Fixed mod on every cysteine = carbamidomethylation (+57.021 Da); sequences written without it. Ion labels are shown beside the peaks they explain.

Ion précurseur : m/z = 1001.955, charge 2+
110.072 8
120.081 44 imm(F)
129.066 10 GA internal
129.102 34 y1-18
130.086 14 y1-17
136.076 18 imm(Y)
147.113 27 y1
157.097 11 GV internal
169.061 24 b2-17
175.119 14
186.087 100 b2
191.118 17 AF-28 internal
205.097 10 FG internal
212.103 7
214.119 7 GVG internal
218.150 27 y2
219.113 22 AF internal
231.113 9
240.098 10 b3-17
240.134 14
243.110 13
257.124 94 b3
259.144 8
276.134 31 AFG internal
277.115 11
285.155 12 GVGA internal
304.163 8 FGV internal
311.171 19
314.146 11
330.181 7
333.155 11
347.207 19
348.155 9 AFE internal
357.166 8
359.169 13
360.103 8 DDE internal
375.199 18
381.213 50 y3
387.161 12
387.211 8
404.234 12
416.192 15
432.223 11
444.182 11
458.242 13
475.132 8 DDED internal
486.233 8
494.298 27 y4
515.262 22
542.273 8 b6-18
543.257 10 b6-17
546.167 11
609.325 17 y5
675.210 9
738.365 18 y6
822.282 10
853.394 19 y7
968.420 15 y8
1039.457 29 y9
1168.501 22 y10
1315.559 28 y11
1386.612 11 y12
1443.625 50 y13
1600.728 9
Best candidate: GQAFGVGAFEADDEDIYAK (near certain)
Formula: C89H127N21O32; Calculated monoisotopic mass: 2001.8956 Da; Matched intensity: 71%; Bond coverage: 15 of 18; Observed mass: 2001.895 Da

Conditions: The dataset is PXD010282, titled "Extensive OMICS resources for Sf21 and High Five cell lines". Species listed for the study: Spodoptera frugiperda and Trichoplusia ni. Sample details: strain: Sf21; material: cells; extract: tryptic peptides, high pH reversed-phase prefractionated; method: MaxQuant Andromeda peak list, HCD FTMS. The peptides come from proteins digested with trypsin. Processing: isotope clusters collapsed and converted to charge 1; other peaks left as measured.